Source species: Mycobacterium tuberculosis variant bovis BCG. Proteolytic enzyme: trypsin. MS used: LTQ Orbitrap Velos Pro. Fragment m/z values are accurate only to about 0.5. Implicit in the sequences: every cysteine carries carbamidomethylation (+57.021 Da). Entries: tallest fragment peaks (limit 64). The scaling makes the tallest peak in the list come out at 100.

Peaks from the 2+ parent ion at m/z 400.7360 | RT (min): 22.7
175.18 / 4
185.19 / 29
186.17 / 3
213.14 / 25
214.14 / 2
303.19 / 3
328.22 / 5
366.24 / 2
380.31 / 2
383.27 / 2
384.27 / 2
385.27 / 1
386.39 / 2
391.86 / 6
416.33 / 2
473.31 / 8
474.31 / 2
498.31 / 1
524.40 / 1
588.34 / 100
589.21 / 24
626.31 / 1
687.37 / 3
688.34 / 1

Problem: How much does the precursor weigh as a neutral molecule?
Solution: Taking the proton mass 1.00728 off the m/z and then multiplying by 2 gives 799.457 Da.

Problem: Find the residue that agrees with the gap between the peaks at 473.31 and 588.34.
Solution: Peak-to-peak difference 115.03; matches aspartate (D), residue mass 115.03.

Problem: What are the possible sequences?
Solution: LVDGLQR
Posterior probability: 99%

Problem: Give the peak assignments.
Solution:
m/z 588.34: y5
m/z 185.19: a2
m/z 213.14: b2
m/z 589.21: y5 isotope
m/z 473.31: y4
m/z 391.86: precursor-H2O(2+)
m/z 328.22: b3
m/z 175.18: y1
m/z 687.37: y6
m/z 303.19: y2
m/z 474.31: y4 isotope
m/z 416.33: y3
m/z 498.31: b5
m/z 688.34: y6 isotope